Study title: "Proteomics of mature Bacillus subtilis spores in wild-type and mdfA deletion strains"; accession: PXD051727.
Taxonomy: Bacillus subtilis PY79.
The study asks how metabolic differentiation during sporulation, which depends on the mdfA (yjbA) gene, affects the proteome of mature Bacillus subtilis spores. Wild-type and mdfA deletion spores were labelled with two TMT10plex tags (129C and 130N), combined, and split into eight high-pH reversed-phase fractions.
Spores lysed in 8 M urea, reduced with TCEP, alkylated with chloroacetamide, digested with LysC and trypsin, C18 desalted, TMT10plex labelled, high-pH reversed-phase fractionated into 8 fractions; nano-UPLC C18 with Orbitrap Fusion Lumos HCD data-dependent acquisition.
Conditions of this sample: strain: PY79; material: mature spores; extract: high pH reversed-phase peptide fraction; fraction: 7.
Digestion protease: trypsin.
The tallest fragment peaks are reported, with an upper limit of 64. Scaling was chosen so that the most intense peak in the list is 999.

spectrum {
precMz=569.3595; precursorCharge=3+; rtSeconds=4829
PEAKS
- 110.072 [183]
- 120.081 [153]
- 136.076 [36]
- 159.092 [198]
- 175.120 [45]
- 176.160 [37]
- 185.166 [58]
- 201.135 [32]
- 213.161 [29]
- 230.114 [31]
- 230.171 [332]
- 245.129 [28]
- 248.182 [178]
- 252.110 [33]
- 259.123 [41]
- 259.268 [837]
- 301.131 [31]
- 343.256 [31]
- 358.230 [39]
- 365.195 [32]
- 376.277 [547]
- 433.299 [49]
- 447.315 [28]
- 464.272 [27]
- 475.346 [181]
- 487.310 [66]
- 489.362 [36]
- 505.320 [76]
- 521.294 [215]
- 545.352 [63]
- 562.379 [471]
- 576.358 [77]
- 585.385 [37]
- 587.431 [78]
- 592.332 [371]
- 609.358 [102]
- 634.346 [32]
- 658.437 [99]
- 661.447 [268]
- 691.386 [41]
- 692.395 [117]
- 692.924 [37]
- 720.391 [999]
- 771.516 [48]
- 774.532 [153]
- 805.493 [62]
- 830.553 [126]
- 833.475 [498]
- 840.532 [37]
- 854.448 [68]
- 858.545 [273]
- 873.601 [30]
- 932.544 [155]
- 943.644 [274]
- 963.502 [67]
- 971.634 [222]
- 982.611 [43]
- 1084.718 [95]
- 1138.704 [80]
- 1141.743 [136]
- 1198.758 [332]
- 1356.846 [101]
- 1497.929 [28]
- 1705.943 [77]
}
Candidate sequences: {"[TMT6plex]-GAYAQLVLVSVK[TMT6plex]": "99%"}
Error: +1.3 ppm
Explained intensity: 49%
Cleavages seen: 10 of 11
Protein match: Uncharacterized peptidase YuxL (yuxL, P39839)
Position in protein: 166-177
Residues the ladder does not order: G1-A2
Peak identities: y1 376.277, y2 475.346, y3 562.379, y4 661.447, y5 774.532, y6 873.601, b2 358.230, b3 521.294, b4 592.332, b5 720.391, b6 833.475, b7 932.544, y3-NH3 545.352, a5 692.395, internal LV-CO 185.166, internal LV 213.161, immonium Y 136.076, whole tag 230.171